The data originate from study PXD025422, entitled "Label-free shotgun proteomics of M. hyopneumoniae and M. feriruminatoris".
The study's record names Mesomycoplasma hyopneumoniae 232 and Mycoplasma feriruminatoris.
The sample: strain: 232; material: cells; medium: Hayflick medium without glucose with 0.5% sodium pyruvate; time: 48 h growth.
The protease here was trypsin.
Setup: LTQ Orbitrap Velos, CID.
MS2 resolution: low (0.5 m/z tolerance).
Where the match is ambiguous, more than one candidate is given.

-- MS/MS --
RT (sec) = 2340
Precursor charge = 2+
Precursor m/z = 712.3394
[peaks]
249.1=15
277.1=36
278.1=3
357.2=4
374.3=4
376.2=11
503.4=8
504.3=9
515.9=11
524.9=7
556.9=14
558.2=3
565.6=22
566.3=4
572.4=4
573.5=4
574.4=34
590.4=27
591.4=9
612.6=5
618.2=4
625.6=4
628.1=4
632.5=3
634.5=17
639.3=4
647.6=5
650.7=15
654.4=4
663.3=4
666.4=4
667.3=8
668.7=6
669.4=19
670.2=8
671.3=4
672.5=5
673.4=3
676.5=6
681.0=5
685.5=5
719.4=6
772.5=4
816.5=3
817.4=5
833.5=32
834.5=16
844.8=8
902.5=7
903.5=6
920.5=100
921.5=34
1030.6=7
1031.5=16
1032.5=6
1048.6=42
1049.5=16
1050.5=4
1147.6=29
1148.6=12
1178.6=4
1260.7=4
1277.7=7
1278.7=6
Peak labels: 249.1 = a2; 277.1 = b2; 357.2 = y3-NH3; 374.3 = y3; 376.2 = b3; 503.4 = y4; 504.3 = b4; 515.9 = y9-H2O 2+; 524.9 = y9 2+; 565.6 = y10-H2O 2+; 572.4 = y5-H2O; 574.4 = y10 2+; 590.4 = y5; 591.4 = b5; 719.4 = y6; 817.4 = b7-NH3; 833.5 = y7; 834.5 = b7; 902.5 = y8-H2O; 920.5 = y8; 1030.6 = y9-H2O; 1031.5 = y9-NH3; 1048.6 = y9; 1049.5 = y9 13C; 1050.5 = b9; 1147.6 = y10; 1148.6 = y10 13C; 1178.6 = b10; 1260.7 = b11-NH3; 1277.7 = b11; 1278.7 = b11 13C
Best hit: FEVQSNESEQVK (99%)
Modified residues: none | Calculated monoisotopic mass: 1422.6627 Da | Intensity explained: 69% | Backbone bonds with an ion: 10 of 11 | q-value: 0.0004 | Protein: DUF1410 domain-containing protein (mhp447, Q600K8) | Observed mass: 1422.664 Da | Residues the ladder does not order: F1-E2